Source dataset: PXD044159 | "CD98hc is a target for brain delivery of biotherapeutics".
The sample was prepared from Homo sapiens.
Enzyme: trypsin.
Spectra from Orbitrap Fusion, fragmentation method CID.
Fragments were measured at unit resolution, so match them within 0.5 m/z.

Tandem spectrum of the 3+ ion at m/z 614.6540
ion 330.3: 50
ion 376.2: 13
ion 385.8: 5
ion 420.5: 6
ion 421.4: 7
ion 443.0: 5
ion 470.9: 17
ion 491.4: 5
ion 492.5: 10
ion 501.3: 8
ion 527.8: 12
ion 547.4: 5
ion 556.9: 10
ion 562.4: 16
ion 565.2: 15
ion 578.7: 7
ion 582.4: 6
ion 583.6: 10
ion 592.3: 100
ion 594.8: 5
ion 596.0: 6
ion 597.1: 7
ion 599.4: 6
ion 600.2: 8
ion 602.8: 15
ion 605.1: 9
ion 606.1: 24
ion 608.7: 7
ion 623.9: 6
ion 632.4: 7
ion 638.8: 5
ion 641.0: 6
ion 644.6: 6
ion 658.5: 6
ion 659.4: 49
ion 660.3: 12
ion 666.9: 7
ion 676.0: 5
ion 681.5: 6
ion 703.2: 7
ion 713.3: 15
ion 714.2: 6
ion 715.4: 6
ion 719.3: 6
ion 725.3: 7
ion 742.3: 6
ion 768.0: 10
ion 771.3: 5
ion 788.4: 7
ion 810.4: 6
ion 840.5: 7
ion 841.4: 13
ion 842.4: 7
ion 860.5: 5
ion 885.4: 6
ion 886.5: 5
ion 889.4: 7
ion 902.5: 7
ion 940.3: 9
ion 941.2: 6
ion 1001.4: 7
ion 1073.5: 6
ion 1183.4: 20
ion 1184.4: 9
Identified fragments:
m/z 376.2: y1 +K(tmt)
m/z 562.4: y2 +W
m/z 659.4: y3 +P
m/z 330.3: y3(2+)
m/z 788.4: y4 +E
m/z 902.5: y5 +N
m/z 501.3: y6(2+) +V
m/z 565.2: y7(2+) +Q
m/z 600.2: b5
m/z 713.3: b6 +I
m/z 841.4: b7 +Q
m/z 940.3: b8 +V
m/z 470.9: b8(2+)
m/z 527.8: b9(2+) +N
m/z 1183.4: b10 +E
m/z 592.3: b10(2+)
m/z 885.4: y5-NH3
m/z 660.3: y3 13C
m/z 714.2: b6 13C
m/z 842.4: b7 13C
m/z 941.2: b8 13C
m/z 1184.4: b10 13C
Plausible peptides:
- HGNQYIQVNEPWK(tmt) 0.99
Modified residues: a TMT 6/10/11-plex tag on K13
Theoretical neutral mass: 1840.9423 Da
Mass error: -1.2 ppm
Intensity explained: 57%
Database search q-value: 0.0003
Protein: Methionine--tRNA ligase, cytoplasmic (MARS1, P56192)
Position in protein: 714-726
Organism: Homo sapiens
Measured neutral mass: 1840.940 Da
Residues the ladder does not order: H1-Y5